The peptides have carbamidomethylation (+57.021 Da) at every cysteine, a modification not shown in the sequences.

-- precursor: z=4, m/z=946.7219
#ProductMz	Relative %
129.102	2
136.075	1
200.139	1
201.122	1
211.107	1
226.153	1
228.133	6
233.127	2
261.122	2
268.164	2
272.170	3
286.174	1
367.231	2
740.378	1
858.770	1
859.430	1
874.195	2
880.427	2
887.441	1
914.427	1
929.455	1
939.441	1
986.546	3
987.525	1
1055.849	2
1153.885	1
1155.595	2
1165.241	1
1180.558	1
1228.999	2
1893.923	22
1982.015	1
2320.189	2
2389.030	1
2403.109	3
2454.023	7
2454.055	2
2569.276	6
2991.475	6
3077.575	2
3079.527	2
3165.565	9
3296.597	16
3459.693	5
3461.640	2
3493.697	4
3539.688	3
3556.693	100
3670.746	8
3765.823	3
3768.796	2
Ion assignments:
929.455,y8
1982.015,y17
2991.475,y25
3165.565,y27
1055.849,y27(3+)
3296.597,y28
3459.693,y29
1153.885,y29(3+)
3556.693,y30
3670.746,y31
228.133,b2
129.102,y1-H2O
3539.688,y30-NH3
211.107,b2-NH3
200.139,a2
226.153,int PK
233.127,int PY-CO
261.122,int PY
136.075,imm Y
Suggested sequence: INPYMSSPCHIEM(+15.99)ILTEKEQIVPKPEEEVAQK
Assignment confidence: 0.70
Alternative assignments: INPYM(+15.99)SSPCHIEMILTEKEQIVPKPEEEVAQK, probability 0.15
Measured neutral mass: 3782.858 Da

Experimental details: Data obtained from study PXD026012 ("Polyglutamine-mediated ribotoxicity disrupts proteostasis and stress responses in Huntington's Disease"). Species listed for the study: Homo sapiens and Mus musculus. Digested with trypsin. Charge deconvolution was applied to those fragments whose charge was readable.